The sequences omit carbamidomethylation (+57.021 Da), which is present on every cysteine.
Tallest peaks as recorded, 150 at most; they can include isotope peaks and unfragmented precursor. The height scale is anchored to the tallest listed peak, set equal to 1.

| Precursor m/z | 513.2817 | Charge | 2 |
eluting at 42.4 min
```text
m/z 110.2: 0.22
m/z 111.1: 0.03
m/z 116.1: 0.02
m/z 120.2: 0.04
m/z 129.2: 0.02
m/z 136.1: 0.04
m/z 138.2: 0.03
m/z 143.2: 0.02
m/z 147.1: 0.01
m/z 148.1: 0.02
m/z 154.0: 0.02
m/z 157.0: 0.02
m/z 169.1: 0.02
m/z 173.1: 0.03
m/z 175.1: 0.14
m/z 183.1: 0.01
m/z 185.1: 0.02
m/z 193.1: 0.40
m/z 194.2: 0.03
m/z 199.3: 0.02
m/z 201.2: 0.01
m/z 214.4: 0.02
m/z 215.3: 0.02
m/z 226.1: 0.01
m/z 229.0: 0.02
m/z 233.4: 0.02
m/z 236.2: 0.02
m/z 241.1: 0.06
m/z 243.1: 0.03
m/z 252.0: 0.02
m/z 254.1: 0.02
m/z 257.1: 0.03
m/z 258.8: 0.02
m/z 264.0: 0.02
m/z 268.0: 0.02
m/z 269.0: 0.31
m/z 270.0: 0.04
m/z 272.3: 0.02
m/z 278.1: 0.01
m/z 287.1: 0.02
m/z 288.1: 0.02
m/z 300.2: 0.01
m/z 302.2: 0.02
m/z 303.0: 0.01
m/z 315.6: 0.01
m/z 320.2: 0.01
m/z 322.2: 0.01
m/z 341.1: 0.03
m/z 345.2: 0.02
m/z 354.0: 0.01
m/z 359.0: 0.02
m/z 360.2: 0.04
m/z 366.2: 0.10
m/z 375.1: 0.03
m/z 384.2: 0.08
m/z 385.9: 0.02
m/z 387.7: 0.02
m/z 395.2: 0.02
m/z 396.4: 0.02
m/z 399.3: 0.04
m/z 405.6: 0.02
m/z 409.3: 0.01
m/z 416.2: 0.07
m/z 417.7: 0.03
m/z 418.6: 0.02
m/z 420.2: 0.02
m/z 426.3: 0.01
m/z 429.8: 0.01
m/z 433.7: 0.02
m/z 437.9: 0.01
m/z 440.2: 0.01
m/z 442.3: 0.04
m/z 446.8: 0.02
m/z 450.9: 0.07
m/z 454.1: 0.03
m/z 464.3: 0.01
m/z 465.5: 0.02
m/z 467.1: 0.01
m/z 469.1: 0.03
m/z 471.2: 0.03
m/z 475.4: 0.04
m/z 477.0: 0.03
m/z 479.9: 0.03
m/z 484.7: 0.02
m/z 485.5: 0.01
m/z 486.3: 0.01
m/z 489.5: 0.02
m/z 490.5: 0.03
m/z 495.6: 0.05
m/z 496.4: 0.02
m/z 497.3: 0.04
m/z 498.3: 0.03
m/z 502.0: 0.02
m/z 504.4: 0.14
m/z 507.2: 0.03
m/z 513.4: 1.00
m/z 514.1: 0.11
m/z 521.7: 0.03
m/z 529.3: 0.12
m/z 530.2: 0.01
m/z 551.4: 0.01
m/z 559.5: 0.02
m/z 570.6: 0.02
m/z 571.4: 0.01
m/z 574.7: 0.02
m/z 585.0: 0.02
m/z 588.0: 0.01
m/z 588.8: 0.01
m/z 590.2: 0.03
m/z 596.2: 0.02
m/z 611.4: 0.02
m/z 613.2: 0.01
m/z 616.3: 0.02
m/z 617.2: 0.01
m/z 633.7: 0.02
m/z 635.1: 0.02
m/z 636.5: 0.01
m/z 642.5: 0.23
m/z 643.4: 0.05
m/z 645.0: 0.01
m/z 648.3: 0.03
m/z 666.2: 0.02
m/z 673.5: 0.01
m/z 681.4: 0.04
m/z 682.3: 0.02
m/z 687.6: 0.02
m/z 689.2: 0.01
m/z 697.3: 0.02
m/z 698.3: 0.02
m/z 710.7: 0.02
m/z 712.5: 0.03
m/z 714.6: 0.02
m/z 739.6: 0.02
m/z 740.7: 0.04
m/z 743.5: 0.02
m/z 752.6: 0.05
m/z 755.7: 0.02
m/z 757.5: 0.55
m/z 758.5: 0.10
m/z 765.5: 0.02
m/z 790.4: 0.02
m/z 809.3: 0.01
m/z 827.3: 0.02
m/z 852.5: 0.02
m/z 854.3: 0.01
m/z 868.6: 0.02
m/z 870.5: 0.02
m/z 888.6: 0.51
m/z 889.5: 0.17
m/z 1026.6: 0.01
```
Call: HMDLIAAVR
Estimated confidence: secure
Modified residues: none
Molecular formula: C44H76N14O12S
Calculated mass: 1024.5488 Da
Error: +0.1 ppm
Share of listed intensity explained: 39%
Backbone bonds with an ion: 8 of 8
Species: Methylorubrum extorquens
Stretches of unproven order: none
Interpreted peaks:
m/z 175.1: y1
m/z 416.2: y4
m/z 529.3: y5
m/z 642.5: y6
m/z 757.5: y7
m/z 888.6: y8
m/z 269.0: b2
m/z 384.2: b3
m/z 497.3: b4
m/z 681.4: b6
m/z 752.6: b7
m/z 366.2: b3-H2O
m/z 241.1: a2
m/z 504.4: precursor-H2O²⁺
m/z 530.2: y5 13C
m/z 643.4: y6 13C
m/z 682.3: b6 13C
m/z 758.5: y7 13C
m/z 889.5: y8 13C

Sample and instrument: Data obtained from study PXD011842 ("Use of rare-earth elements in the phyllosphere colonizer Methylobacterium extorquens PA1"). The sample was obtained from Methylorubrum extorquens PA1. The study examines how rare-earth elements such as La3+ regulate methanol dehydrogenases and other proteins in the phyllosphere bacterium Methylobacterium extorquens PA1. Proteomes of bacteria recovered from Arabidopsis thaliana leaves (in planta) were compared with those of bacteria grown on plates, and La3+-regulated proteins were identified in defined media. Proteolytic enzyme: trypsin. Tandem mass spectra were obtained on Orbitrap Fusion by means of HCD fragmentation. Fragment m/z values are accurate only to about 0.5.